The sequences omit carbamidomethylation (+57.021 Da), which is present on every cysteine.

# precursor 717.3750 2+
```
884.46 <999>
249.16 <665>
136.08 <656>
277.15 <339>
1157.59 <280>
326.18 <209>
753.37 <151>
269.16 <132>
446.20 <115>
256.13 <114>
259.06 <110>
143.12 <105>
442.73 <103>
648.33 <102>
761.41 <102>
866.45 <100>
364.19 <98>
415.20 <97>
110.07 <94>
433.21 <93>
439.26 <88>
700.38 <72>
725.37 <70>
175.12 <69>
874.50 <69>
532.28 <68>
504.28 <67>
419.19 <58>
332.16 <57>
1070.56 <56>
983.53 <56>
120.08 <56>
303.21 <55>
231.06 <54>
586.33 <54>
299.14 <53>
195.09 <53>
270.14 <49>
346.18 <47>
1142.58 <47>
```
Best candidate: YLSSVPSNFIGHL
Estimated probability: 0.99
PTMs: none
Molecular formula: C67H100N16O19
Precursor mass error: +0.3 ppm
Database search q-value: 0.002
Measured neutral mass: 1432.735 Da
Ion assignments: 269.16 y(2), 326.18 y(3), 439.26 y(4), 586.33 y(5), 700.38 y(6), 884.46 y(8), 442.73 y(8)++, 983.53 y(9), 1070.56 y(10), 1157.59 y(11), 277.15 b(2), 364.19 b(3), 866.45 y(8)-H2O, 346.18 b(3)-H2O, 433.21 b(4)-H2O, 532.28 b(5)-H2O, 249.16 a(2), 195.09 internal-GH, 299.14 internal-PSN, 446.20 internal-PSNF, 110.07 Imm-H, 120.08 Imm-F, 136.08 Imm-Y

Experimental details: Organism: Sus scrofa domesticus. Sample conditions: material: cerebellar synaptosome AMPA receptor complexes; treatment: GluA4 nanobody (Nb74) pull-down. Protein digestion was performed with trypsin. Which instrument and fragmentation? Q Exactive Plus and HCD.